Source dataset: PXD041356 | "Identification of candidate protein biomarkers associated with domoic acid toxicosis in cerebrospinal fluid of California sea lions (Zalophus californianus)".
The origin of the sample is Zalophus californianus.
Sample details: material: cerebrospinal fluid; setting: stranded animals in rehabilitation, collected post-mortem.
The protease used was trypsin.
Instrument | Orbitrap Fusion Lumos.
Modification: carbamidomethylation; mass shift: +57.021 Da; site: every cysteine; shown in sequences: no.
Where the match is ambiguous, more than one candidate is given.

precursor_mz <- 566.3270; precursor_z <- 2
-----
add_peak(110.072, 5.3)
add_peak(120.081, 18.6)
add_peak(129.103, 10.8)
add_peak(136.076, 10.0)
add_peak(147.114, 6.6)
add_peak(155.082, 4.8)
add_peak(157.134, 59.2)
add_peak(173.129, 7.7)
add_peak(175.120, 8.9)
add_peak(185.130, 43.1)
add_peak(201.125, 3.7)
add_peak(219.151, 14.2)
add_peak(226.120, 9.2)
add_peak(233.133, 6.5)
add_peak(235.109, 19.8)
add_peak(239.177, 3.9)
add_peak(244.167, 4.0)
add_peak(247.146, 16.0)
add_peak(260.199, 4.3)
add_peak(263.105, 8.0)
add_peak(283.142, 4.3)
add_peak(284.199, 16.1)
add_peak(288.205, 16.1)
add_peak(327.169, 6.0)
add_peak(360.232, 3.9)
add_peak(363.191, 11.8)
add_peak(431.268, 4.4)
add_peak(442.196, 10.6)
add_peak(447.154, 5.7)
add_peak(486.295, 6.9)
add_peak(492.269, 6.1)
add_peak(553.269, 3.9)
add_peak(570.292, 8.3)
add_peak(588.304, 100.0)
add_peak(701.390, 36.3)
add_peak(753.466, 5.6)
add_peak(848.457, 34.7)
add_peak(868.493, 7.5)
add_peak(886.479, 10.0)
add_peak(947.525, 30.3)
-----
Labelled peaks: 147.11 = y1; 363.19 = y3; 588.30 = y5; 701.39 = y6; 848.46 = y7; 947.53 = y8; 185.13 = b2; 284.20 = b3; 431.27 = b4; 129.10 = y1-H2O; 570.29 = y5-H2O; 157.13 = a2; 219.15 = VF-CO internal; 226.12 = PQ internal; 247.15 = VF internal; 327.17 = PQT internal; 360.23 = IVF internal; 442.20 = PQTD internal; 120.08 = Imm-F
Candidate: AIVFLPQTDK
Probability correct: 0.99
Alternative assignments: none close
Modified residues: none | Molecular formula: C53H86N12O15 | Calculated monoisotopic mass: 1130.6336 Da | Bonds covered: 6 of 9 | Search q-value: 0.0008 | Protein match: Prostaglandin-H2 D-isomerase (PTGDS, A0A6J2EY39) | Observed mass: 1130.639 Da | Cleavage: one end was not made by the enzyme | Residues whose order the peaks leave open: A1-I2, P6-Q7, T8-D9